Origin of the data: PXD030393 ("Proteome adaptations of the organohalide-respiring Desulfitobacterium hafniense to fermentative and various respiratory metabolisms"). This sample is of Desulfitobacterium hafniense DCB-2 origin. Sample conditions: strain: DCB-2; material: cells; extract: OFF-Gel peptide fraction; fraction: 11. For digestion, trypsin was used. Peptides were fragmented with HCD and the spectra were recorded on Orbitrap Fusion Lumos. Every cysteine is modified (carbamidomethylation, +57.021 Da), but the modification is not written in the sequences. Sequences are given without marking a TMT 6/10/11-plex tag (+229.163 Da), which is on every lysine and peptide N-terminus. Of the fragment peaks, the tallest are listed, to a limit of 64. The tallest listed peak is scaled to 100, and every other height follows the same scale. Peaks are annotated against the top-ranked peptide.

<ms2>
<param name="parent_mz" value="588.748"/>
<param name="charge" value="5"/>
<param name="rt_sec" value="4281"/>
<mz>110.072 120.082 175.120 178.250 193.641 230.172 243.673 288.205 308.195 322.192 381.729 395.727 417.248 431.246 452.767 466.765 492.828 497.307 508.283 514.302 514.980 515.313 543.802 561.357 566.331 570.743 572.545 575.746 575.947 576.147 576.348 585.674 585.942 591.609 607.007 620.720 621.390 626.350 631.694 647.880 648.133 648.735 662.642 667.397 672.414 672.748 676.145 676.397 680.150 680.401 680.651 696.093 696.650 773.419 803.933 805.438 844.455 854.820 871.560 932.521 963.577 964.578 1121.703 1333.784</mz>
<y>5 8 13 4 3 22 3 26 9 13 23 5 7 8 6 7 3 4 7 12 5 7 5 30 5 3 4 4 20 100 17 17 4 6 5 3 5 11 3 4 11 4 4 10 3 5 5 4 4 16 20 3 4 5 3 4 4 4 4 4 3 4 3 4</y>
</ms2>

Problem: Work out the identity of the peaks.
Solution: 175.120 [y1+], 288.205 [y2+], 417.248 [y3+], 514.302 [y4+], 871.560 [y5+], 492.828 [y6++], 1121.703 [y7+], 561.357 [y7++], 1333.784 [y9+], 667.397 [y9++], 193.641 [b1++], 322.192 [b3++], 395.727 [b4++], 431.246 [b5++], 932.521 [b6+], 466.765 [b6++], 607.007 [b12+++], 497.307 [b2-NH3+], 626.350 [b3-NH3+], 773.419 [b4-NH3+], 844.455 [b5-NH3+], 575.947 [parent-CH4SO^5], 110.072 [imm. H], 120.082 [imm. F], 230.172 [tag ion]

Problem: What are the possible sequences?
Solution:
1. RQEFAAM(+15.99)AVKPDHLKPELR [0.99]

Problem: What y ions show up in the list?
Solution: y1, y2, y3, y4, y5, y6, y7 and y9.